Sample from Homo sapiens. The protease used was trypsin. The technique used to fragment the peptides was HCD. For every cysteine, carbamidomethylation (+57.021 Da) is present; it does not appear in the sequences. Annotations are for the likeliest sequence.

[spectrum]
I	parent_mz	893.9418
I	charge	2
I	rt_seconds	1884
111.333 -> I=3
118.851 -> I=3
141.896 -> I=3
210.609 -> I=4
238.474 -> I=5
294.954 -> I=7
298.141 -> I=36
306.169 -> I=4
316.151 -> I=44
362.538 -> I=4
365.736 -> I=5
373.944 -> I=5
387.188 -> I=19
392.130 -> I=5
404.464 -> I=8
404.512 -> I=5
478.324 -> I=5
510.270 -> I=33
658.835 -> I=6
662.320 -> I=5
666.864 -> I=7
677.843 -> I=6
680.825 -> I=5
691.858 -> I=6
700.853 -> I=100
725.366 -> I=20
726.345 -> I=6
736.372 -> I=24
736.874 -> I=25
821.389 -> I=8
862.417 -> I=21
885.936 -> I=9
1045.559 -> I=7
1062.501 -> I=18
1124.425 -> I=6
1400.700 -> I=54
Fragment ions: y4 510.270; y6 725.366; y7 862.417; y9 1062.501; y12 1400.700; y12 2+ 700.853; y13 2+ 736.372; b3 316.151; b4 387.188; b3-H2O 298.141; y13 2+ M+1 736.874
Possible sequences:
1. DSLAPLQAEHSQPHEK (highly likely, 90%)
Modified residues: none; Molecular formula: C76H119N23O27; Calculated mass: 1785.8646 Da; Species: Homo sapiens; Measured neutral mass: 1785.869 Da; Residues whose order the peaks leave open: D1-L3, P5-Q7, A8-E9, S11-Q12, P13-K16